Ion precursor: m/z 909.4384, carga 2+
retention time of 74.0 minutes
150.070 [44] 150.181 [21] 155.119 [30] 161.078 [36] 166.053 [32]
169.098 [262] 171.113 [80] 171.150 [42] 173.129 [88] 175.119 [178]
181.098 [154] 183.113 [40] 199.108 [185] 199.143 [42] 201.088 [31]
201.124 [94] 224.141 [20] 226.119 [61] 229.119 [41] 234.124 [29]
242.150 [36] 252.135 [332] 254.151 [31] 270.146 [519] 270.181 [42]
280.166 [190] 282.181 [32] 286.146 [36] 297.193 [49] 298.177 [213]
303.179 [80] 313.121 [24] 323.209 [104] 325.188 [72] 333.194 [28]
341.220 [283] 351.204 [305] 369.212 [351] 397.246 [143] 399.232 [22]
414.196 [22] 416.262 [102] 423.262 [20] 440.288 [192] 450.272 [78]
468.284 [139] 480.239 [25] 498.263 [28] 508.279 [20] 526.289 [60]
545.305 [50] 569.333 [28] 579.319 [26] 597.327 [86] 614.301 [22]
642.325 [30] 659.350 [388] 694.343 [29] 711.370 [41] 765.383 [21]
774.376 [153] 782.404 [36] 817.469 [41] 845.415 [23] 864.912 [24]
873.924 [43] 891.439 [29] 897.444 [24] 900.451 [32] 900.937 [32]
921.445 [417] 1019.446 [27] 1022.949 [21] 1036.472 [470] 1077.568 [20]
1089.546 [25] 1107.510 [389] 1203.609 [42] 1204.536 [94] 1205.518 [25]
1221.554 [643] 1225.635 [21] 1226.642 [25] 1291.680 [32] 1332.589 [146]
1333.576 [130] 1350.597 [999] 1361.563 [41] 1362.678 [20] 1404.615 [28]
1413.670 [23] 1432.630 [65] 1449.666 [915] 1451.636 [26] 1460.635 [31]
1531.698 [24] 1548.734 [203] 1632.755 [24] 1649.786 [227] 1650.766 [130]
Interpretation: APTVVENADFDNELQR - 99%
Molecular formula: C77H120N22O29
Intensity explained: 86%
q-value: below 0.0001
Protein's organism: Bombyx mori
Peaks accounted for: b2 at 169.098 | int PT-28 at 171.113 | int VV-28 at 171.150 | int TV-28 at 173.129 | y1 at 175.119 | int PT-18 at 181.098 | int TV-18 at 183.113 | int PT at 199.108 | int VV at 199.143 | int TV at 201.124 | int VE at 229.119 | a3 at 242.150 | b3-18 at 252.135 | b3 at 270.146 | int PTV-18 at 280.166 | int PTV at 298.177 | y2 at 303.179 | a4 at 341.220 | b4-18 at 351.204 | b4 at 369.212 | int PTVV at 397.246 | y3 at 416.262 | a5 at 440.288 | b5-18 at 450.272 | b5 at 468.284 | int PTVVE at 526.289 | y4 at 545.305 | a6 at 569.333 | b6-18 at 579.319 | b6 at 597.327 | y5-17 at 642.325 | y5 at 659.350 | b7-17 at 694.343 | b7 at 711.370 | b8-17 at 765.383 | y6 at 774.376 | b8 at 782.404 | y15-18^2+ at 864.912 | y15^2+ at 873.924 | y7 at 921.445 | y8-17 at 1019.446 | y8 at 1036.472 | y9 at 1107.510 | y10-17 at 1204.536 | y10 at 1221.554 | y11-18 at 1332.589 | y11-17 at 1333.576 | y11 at 1350.597 | y12-17 at 1432.630 | y12 at 1449.666 | y13-17 at 1531.698 | y13 at 1548.734 | y14-17 at 1632.755 | y14 at 1649.786

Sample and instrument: The sample derives from Bombyx mori. The peptides come from proteins digested with trypsin. Fragment spectra were generated by HCD and measured on Orbitrap Exploris 480.